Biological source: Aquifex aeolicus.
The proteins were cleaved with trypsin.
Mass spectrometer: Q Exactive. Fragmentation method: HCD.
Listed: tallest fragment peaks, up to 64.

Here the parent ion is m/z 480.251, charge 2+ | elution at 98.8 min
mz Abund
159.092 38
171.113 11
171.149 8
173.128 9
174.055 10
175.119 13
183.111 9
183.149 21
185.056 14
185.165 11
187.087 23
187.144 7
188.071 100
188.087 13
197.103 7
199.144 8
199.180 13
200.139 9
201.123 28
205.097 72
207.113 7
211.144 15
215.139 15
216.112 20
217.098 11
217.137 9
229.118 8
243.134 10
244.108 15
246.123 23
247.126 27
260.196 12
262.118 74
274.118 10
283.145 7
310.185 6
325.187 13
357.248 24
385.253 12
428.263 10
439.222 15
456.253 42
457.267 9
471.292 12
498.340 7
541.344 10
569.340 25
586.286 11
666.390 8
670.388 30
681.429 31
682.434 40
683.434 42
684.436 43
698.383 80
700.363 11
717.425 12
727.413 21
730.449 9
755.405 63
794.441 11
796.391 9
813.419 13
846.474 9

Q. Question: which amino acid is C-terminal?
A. Tryptophan, W.

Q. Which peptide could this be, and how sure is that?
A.
#1 GRLEIEGW 0.99

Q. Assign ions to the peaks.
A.
- 205.10: y1
- 262.12: y2
- 456.25: b4
- 569.34: b5
- 698.38: b6
- 755.41: b7
- 187.09: y1-H2O
- 244.11: y2-H2O
- 197.10: b2-NH3
- 310.19: b3-NH3
- 428.26: a4
- 541.34: a5
- 670.39: a6
- 727.41: a7
- 159.09: imm W

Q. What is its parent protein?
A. Ribosome maturation factor RimP (rimP, O66619), residues 151 to 158.

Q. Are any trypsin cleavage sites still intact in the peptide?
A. The enzyme failed to cut after R2, giving a count of 1.

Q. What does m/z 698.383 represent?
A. m/z: 698.383 | Ion: b6 | Description: the first 6 residues (GRLEIE), charge 1+

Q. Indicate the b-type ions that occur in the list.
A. b4, b5, b6 and b7.